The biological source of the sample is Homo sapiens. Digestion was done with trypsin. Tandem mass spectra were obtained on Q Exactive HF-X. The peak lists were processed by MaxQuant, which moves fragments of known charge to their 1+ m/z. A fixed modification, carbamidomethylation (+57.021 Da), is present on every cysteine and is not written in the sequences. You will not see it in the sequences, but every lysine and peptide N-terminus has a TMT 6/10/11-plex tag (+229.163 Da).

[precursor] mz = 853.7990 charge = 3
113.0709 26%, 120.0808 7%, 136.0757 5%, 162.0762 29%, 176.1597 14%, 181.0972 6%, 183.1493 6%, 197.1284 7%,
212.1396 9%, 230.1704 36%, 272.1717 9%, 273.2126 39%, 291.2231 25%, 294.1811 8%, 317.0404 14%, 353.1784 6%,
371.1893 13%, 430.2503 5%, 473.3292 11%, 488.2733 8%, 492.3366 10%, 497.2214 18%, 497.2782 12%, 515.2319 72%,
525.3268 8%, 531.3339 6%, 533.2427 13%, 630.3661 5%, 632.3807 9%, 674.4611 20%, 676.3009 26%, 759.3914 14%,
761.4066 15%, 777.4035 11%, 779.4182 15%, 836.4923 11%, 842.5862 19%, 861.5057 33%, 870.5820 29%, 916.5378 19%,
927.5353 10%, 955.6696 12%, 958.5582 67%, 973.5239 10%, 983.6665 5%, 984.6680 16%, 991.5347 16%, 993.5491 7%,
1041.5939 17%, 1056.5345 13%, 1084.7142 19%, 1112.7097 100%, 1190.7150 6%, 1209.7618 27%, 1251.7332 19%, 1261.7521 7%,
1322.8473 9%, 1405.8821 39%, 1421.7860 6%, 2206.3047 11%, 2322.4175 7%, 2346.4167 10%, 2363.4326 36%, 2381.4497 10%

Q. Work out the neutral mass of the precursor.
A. 2558.375 Da; that is (m/z − 1.00728) times 3.

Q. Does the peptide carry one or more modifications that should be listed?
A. Yes, the peptide bears phosphorylation on T9 and phosphorylation on S14.

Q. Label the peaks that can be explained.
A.
272.1717: y2 +PR
525.3268: y4 +PR
1056.5345: y9
674.4611: b2 +SK
870.5820: b4 +PV
983.6665: b5 +L
492.3366: b5(2+)
1112.7097: b6 +E
1209.7618: b7 +P
1322.8473: b8 +L
861.5057: y8-98
958.5582: y9-98
1405.8821: b9-98
842.5862: a4
955.6696: a5
1084.7142: a6
230.1704: whole tag

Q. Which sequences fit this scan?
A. SKPVLEPLT[+79.9663]PPLGS[+79.9663]PRPR 0.99

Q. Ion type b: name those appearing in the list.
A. b2, b4, b5, b6, b7 and b8.

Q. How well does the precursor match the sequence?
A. With a calculated m/z of 853.8004, the error comes to -1.6 ppm.

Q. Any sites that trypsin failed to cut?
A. No missed cleavages.